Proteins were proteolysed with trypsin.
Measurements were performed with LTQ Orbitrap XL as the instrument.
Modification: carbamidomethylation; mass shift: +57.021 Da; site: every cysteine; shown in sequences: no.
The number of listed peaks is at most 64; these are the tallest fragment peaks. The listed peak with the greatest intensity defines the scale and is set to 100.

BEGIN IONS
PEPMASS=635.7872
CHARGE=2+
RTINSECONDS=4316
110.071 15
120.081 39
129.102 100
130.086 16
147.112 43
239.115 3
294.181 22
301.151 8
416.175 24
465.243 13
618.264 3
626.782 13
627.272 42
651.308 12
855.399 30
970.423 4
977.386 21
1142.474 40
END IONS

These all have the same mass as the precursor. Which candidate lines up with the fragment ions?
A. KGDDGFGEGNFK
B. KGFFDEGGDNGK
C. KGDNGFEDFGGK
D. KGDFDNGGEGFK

Selected: A, KGDDGFGEGNFK.

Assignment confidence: 0.99
Annotation: Imm-F 120.081, y1-H2O 129.102, y1-NH3 130.086, y1 147.112, y2 294.181, b3 301.151, b4 416.175, y4 465.243, precursor-H2O²⁺ 626.782, precursor-NH3²⁺ 627.272, y6 651.308, y8 855.399, y9 970.423, b10 977.386, y11 1142.474